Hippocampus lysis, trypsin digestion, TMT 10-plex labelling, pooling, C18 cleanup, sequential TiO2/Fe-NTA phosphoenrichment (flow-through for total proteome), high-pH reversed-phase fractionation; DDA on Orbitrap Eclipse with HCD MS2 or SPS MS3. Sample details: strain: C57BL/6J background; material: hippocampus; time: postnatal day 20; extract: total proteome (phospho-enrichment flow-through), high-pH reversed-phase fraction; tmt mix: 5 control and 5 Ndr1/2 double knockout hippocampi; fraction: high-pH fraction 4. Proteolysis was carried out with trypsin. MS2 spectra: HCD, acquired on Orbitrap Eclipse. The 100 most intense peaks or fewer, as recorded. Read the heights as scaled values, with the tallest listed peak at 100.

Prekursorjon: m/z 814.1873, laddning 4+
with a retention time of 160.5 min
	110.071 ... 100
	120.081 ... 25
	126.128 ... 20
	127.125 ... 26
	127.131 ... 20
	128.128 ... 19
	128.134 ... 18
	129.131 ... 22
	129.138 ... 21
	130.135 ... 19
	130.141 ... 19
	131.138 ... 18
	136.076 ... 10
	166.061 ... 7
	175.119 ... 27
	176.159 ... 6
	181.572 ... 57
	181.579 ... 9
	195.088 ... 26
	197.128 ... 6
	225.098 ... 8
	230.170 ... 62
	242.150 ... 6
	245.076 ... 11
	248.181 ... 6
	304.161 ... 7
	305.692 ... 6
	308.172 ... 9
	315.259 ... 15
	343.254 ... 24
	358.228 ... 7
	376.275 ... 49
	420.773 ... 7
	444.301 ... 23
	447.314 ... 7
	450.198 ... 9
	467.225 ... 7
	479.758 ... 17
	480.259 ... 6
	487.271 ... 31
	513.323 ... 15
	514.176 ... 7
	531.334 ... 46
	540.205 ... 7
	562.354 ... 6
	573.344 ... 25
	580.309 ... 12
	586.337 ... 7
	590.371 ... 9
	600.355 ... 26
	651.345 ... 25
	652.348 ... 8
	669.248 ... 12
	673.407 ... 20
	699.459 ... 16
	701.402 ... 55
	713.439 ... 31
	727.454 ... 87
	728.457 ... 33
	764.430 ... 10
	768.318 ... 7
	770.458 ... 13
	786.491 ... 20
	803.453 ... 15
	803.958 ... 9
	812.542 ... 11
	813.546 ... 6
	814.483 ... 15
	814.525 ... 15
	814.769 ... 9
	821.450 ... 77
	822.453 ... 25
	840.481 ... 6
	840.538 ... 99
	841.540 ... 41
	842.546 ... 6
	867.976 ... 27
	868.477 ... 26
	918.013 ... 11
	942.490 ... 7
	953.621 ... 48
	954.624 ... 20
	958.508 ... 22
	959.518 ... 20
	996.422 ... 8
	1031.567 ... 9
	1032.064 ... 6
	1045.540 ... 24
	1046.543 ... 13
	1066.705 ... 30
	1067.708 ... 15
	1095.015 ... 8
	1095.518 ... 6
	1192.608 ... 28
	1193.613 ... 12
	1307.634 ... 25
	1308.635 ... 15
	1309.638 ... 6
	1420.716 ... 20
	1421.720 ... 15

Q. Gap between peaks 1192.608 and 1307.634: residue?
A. Taking the difference yields 115.026, in agreement with aspartate (D), residue mass 115.027.

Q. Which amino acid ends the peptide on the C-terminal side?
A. Arginine (R)

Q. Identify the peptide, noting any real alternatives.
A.
1) (tmt)-ITSPVLIIHGTEDEVIDFSHGLALYER - confident, 99%

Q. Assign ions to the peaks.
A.
ion	m/z
y1	175.119
y2	304.161
y3	467.225
y4	580.309
y5	651.345
y6	764.430
y7	821.450
y8	958.508
y8^2+	479.758
y9	1045.540
y10	1192.608
y11	1307.634
y12	1420.716
b1	343.254
b2	444.301
b3	531.334
b5	727.454
b6	840.538
b7	953.621
b8	1066.705
b13^2+	803.453
b14^2+	867.976
b17^2+	1031.567
y3-NH3	450.198
b3-H2O	513.323
a1	315.259
a5	699.459
a6	812.542
int(HG)	195.088
int(PV)	197.128
int(SH)	225.098
int(GLA)	242.150
int(ED)	245.076
int(IHG)	308.172
H immonium	110.071
F immonium	120.081
Y immonium	136.076
cleaved tag	230.170
reporter	126.128
reporter	127.125
reporter	127.131
reporter	128.128
reporter	128.134
reporter	129.131
reporter	129.138
reporter	130.135
reporter	130.141
reporter	131.138
y8^2+ isotope	480.259
y5 isotope	652.348
b5 isotope	728.457
b13^2+ isotope	803.958
a6 isotope	813.546
y7 isotope	822.453
b6 isotope	841.540
b6 2nd isotope	842.546
b14^2+ isotope	868.477
b7 isotope	954.624
y8 isotope	959.518
b17^2+ isotope	1032.064
y9 isotope	1046.543
b8 isotope	1067.708
y10 isotope	1193.613
y11 isotope	1308.635
y11 2nd isotope	1309.638
y12 isotope	1421.720

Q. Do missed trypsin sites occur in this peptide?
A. None present.

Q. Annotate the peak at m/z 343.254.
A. Assignment for m/z 343.254: b1, i.e. the first residue (I), charge 1+.

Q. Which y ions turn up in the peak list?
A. y1, y2, y3, y4, y5, y6, y7, y8, y9, y10, y11 and y12.

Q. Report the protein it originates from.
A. Alpha/beta hydrolase domain-containing protein 17A (Abhd17a, Q99JW1), residues 243 to 269.